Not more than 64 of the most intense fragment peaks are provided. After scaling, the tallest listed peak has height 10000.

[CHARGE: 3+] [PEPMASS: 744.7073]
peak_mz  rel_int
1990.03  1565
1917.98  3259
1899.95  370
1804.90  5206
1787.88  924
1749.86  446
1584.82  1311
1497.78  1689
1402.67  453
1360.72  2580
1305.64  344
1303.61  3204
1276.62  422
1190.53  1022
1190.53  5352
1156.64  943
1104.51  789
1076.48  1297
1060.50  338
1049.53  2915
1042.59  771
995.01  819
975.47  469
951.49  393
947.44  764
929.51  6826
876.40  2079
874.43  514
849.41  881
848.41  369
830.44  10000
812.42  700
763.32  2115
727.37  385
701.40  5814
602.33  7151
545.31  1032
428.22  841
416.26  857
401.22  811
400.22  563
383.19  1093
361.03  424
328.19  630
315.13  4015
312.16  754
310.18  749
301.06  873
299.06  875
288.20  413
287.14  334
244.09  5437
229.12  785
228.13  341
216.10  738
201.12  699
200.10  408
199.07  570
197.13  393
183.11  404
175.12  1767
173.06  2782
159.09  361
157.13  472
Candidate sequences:
- DGAALGYSHGFNIVEVGEQIR: 99%
PTMs: none
Chemical formula: C98H150N28O32
Calculated mass: 2231.0971 Da
Mass error: +1.3 ppm
Bond coverage: 17 of 20
Observed mass: 2231.100 Da
Order not shown by the fragments: D1-G2, G6-Y7, G10-F11
What each peak is: y7 830.44; y5 602.33; y8 929.51; y6 701.40; b3 244.09; b12 1190.53; y16 1804.90; b4 315.13; y17 1917.98; b13 1303.61; b2 173.06; y12 1360.72; y1 175.12; y13 1497.78; y14 1584.82; b11 1076.48; y4 545.31; y10 1156.64; y16-NH3 1787.88; y3 416.26; b5 428.22; y18(2+) 995.01; int(VE) 229.12; y9 1042.59; int(VEV-H2O) 310.18; a3 216.10; y7-H2O 812.42; int(VE-CO) 201.12; int(VEV) 328.19; a5 400.22; b14 1402.67; y2 288.20; int(GAA) 200.10; int(NI) 228.13; a4 287.14

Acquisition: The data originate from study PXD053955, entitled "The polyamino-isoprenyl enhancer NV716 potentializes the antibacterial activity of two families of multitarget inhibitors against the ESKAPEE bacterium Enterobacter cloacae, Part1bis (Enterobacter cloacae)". The sample is from Enterobacter cloacae. The study tests whether the membrane-permeabilizing enhancer NV716 lets oxadiazolone (OX) and cyclipostin/cyclophostin (CyC) inhibitors act on Enterobacter cloacae. It identifies their protein targets by click-chemistry activity-based protein profiling. Cultures were treated with alkyne probes iBPyneOX or CyC32yne plus NV716, or DMSO plus NV716 as the control. Biotin-clicked proteins were enriched on streptavidin and compared by label-free quantification. Experimental condition: strain: ATCC 23355; material: cell lysate; extract: streptavidin enrichment of click-labelled proteins. The sample was digested using trypsin. Source instrument: Q Exactive Plus. Fragment peaks have been charge-reduced to 1+ wherever their charge could be determined.